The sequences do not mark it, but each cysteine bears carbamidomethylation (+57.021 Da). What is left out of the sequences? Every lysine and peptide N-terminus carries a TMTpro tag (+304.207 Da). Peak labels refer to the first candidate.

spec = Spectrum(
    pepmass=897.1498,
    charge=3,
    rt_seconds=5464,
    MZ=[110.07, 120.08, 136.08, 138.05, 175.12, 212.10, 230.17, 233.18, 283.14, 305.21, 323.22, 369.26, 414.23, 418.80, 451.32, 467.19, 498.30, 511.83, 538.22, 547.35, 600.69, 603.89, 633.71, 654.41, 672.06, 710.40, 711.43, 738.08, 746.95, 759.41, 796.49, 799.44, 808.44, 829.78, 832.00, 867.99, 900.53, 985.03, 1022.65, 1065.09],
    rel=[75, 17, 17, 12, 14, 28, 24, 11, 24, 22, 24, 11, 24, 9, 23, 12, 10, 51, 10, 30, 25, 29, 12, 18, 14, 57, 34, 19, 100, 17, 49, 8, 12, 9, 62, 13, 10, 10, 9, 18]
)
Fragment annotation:
| m/z | ion |
|---|---|
| 746.95 | b9^2 |
| 110.07 | immonium H |
| 832.00 | b11^2 |
| 511.83 | b4^2 |
| 796.49 | b10^2 |
| 711.43 | b8^2 |
| 547.35 | b5^2 |
| 603.89 | b6^2 |
| 212.10 | PN internal |
| 414.23 | y4 |
| 283.14 | PNA internal |
| 305.21 | whole tag |
| 654.41 | b7^2 |
| 1065.09 | b15^2 |
| 467.19 | HVDD internal |
| 369.26 | b1^2 |
| 900.53 | b12^2 |
| 418.80 | b2^2 |
| 1022.65 | b4 |
Ranked matches:
1. KVADALTNAVAHVDDM[Oxidation]PNAL (confidence 0.99)
Modified residues: oxidation on M16 | Chemical formula: C104[13C]14H195N27[15N]4O37S | Error: -4.7 ppm | Intensity explained: 63% | Backbone bonds with an ion: 13 of 19 | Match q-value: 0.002 | Protein match: Hemoglobin subunit alpha (HBA1, P69905) | Location: 62-81 | Observed mass: 2688.428 Da | Residues whose order the peaks leave open: A3-D4, V13-D15, P17-L20

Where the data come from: The sample was taken from Homo sapiens. Digestion enzyme: trypsin. Instrument: Orbitrap Exploris 480, HCD.